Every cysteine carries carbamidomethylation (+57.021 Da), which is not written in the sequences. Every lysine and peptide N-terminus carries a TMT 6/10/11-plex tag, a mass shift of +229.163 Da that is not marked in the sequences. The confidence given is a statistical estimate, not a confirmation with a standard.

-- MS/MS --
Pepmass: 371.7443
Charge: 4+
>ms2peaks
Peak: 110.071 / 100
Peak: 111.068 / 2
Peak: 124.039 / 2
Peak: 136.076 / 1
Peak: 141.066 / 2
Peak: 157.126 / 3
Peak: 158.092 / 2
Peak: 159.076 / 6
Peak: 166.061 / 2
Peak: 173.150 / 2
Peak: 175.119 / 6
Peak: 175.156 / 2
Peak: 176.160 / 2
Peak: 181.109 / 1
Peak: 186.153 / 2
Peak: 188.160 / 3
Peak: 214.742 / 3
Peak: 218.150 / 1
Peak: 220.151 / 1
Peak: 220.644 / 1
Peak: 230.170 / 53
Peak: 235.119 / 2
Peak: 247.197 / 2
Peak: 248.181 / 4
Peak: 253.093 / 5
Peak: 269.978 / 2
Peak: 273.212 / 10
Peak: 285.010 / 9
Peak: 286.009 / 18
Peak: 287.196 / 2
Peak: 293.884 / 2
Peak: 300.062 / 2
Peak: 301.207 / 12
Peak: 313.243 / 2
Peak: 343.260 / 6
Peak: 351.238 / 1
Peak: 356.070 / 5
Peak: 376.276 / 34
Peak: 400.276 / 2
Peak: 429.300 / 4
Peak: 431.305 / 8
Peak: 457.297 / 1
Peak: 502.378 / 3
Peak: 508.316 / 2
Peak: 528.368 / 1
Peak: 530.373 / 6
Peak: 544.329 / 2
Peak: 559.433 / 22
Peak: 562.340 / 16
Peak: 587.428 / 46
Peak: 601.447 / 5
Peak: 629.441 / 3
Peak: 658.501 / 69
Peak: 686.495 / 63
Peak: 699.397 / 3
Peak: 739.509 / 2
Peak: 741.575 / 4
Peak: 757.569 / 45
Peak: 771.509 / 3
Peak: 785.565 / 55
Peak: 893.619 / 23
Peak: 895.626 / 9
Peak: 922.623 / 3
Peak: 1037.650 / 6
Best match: KVVHDAK (0.99)
Calculated monoisotopic mass: 1482.9491 Da
Error: -0.7 ppm
Share of listed intensity explained: 73%
Bonds covered: 6 of 6
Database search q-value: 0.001
Protein: NmrA-like family domain-containing protein 1 (NMRAL1, Q9HBL8)
Organism: Homo sapiens
Labelled peaks:
- 376.276: y1
- 562.340: y3
- 699.397: y4
- 587.428: b1
- 686.495: b2
- 785.565: b3
- 922.623: b4
- 1037.650: b5
- 429.300: y2-H2O
- 544.329: y3-H2O
- 559.433: a1
- 658.501: a2
- 757.569: a3
- 253.093: int HD
- 110.071: imm. H
- 230.170: cleaved tag

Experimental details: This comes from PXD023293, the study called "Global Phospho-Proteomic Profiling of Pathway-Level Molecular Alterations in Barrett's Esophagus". Material from Homo sapiens was analysed. Sample details: material: esophageal biopsy; multiplexed: Barrett's esophagus, paired adjacent normal and non-Barrett's control biopsies. Digestion protease: trypsin. For these measurements the instrument was Q Exactive HF-X. Note that fragments of known charge are reported as if singly charged.